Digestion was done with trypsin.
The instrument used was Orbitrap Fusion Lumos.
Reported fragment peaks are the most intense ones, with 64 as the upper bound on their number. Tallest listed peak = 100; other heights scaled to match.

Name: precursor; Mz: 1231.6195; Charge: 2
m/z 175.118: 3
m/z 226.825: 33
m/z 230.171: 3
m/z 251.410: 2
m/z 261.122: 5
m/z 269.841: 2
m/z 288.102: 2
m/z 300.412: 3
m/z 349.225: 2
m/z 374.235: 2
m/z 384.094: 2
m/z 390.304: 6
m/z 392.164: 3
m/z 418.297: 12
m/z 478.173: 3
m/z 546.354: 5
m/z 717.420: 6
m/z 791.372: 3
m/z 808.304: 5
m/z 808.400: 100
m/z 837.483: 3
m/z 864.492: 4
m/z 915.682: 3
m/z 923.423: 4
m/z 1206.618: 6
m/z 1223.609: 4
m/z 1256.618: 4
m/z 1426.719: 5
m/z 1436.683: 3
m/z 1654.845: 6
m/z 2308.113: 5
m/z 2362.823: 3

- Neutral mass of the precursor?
  2461.224 Da, obtained as 2 × (m/z − 1.00728).

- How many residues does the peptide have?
  Number of residues: 18.

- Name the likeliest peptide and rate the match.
  [+304.2071]-LQGNFYNDAVIDPYMLER 99%

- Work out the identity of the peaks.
  175.118 [y1] | 261.122 [int. PY] | 390.304 [a1] | 392.164 [int. PYM] | 418.297 [b1] | 546.354 [b2] | 717.420 [b4] | 791.372 [y6-17] | 808.400 [y6] | 864.492 [b5] | 923.423 [y7] | 1206.618 [y10] | 1256.618 [b8] | 1426.719 [b10] | 1654.845 [b12]

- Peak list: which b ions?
  b1, b2, b4, b5, b8, b10 and b12.

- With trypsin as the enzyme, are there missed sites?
  None were missed.

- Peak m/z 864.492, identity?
  The peak at m/z 864.492 comes from b5, that is, the first 5 residues (LQGNF), charge 1+.